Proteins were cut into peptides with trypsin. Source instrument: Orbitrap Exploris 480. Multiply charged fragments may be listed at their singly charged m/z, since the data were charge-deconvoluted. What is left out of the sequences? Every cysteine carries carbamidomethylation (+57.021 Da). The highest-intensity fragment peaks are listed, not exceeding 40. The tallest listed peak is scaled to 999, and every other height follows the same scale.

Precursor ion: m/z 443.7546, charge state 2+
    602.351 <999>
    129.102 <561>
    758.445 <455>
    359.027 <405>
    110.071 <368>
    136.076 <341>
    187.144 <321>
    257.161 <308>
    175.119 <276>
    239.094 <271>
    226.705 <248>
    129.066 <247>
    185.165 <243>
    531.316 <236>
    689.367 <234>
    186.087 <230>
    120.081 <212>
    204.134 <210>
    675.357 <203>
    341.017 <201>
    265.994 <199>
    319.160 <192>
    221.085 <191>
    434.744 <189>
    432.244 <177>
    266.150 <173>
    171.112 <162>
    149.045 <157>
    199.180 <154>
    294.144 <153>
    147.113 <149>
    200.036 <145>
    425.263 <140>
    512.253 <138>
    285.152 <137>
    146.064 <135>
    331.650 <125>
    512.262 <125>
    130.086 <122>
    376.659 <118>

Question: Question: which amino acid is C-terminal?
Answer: Lysine, K.

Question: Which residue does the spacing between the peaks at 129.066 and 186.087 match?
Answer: Difference 57.021, in line with glycine (G) (residue mass 57.021).

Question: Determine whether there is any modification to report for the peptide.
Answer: Affirmative: deamidation on N8.

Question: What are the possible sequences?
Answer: GAGVAVLN[+0.9840]GK
Estimated probability: 99%

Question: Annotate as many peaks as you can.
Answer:
129.066	b(2)
129.102	y(1)-H2O
130.086	y(1)-NH3
147.113	y(1)
186.087	b(3)
204.134	y(2)
257.161	a(4)
285.152	b(4)
319.160	y(3)
432.244	y(4)
434.744	parent-H2O²⁺
531.316	y(5)
602.351	y(6)
758.445	y(8)

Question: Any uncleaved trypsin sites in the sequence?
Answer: Zero.

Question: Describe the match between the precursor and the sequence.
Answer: Calculated m/z 443.7533 implies an error of +3.0 ppm.

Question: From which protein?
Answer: Influenza virus NS1A-binding protein (IVNS1ABP, Q9Y6Y0), residues 551 to 560.